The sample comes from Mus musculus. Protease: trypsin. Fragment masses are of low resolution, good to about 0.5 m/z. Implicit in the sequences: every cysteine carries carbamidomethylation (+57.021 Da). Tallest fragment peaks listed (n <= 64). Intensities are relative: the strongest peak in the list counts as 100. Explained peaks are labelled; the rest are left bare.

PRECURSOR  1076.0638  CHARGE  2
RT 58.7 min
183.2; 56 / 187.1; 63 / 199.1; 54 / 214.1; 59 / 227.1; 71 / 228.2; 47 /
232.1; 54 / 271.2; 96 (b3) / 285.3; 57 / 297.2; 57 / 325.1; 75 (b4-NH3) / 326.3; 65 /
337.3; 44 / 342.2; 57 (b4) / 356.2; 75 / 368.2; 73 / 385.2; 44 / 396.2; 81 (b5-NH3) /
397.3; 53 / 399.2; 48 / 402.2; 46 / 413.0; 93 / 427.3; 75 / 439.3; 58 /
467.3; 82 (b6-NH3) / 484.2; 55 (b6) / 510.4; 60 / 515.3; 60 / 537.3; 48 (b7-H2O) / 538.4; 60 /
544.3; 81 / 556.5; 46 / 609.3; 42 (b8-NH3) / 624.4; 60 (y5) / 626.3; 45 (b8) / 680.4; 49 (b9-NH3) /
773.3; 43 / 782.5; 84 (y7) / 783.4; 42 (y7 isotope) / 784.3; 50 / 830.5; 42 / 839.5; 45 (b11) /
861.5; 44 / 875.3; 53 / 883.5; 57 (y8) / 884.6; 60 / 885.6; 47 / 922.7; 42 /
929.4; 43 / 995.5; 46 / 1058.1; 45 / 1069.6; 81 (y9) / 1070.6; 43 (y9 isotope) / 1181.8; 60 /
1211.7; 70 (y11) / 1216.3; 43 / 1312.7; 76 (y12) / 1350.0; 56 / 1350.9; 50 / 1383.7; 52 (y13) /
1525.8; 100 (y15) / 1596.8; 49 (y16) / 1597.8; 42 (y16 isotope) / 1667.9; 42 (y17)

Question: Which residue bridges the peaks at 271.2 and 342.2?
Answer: The gap is 71.0, which matches alanine (A), residue mass 71.0.

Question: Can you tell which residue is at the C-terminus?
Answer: K = lysine.

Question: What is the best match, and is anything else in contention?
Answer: QAAAAAAAAAATAAWTGTTFTKK (99%)

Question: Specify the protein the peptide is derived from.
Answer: Zinc finger RNA-binding protein (Zfr, O88532), residues 289 to 311.